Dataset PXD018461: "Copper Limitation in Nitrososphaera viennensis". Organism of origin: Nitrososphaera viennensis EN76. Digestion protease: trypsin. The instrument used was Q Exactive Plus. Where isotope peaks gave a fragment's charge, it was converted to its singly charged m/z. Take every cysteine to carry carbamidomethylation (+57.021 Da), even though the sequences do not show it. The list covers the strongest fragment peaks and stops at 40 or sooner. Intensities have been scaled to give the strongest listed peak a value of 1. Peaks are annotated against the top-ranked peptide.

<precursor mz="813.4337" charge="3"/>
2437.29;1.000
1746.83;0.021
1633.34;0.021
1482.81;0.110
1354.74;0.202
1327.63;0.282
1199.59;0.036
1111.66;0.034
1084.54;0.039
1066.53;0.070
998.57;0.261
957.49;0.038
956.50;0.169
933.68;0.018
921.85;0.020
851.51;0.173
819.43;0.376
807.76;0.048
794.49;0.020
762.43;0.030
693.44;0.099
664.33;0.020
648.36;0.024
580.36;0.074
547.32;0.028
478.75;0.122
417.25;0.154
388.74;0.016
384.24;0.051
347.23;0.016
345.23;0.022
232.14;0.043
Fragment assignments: 232.14 = y(2); 345.23 = y(3); 547.32 = y(5); 648.36 = y(6); 819.43 = y(8); 956.50 = y(9); 478.75 = y(9)^2; 1084.54 = y(10); 1199.59 = y(11); 1327.63 = y(13); 664.33 = y(13)^2; 384.24 = b(4); 580.36 = b(6); 693.44 = b(7); 347.23 = b(7)^2; 794.49 = b(8); 851.51 = b(9); 998.57 = b(10); 1111.66 = b(11); 1354.74 = b(14); 1482.81 = b(15); 1066.53 = y(10)-H2O; 388.74 = b(8)-H2O^2; 417.25 = b(9)-H2O^2; 807.76 = prec-NH3^3
Matches: {"RGAVPVITGFIGADQHGNTTTIGR": 0.99}
Precursor error: -1.4 ppm; Matched intensity: 68%; Bonds covered: 15 of 23; Source protein: Aspartokinase (thrA, A0A060HPC4); Observed mass: 2437.279 Da; Stretches of unproven order: R1-V4, P5-V6, G12-A13, G17-N18, G23-R24